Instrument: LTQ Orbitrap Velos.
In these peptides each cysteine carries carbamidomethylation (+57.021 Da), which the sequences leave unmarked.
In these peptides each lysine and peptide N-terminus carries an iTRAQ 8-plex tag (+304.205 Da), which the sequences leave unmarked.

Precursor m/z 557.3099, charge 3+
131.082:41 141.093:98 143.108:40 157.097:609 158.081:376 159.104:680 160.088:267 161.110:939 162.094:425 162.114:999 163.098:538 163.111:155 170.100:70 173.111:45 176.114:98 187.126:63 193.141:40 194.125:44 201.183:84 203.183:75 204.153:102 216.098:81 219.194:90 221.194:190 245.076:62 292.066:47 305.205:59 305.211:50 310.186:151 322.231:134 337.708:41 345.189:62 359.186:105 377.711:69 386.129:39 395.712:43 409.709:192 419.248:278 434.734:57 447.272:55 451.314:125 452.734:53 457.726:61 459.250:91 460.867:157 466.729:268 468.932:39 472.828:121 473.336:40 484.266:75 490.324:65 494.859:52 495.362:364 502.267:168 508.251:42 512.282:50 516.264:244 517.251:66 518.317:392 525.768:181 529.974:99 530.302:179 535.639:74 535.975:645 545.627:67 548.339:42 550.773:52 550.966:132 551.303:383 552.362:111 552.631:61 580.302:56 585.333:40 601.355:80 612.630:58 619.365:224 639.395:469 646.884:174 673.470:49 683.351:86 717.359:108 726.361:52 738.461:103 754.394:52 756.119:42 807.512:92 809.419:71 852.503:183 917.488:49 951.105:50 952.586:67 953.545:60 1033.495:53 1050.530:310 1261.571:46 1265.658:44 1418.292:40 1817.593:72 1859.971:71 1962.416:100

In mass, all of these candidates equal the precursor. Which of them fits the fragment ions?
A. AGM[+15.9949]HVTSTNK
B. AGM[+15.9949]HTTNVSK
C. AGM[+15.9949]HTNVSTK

(C)
Matched b and y ions by option: 7 for A, 9 for B and 12 for C.

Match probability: 99%
Marked peaks: prec-64^3+ = 535.975, y_3 = 639.395, prec-18^3+ = 551.303, b_6^2+ = 466.729, b_7^2+ = 516.264, b_5^2+ = 409.709, y_5 = 852.503, y_1 = 451.314, y_2 = 552.362, b_4 = 717.359, b_4^2+ = 359.186, y_4 = 738.461, b_6-18^2+ = 457.726, y_6 = 953.545, b_3 = 580.302, b_8-18^2+ = 550.773, whole tag = 305.211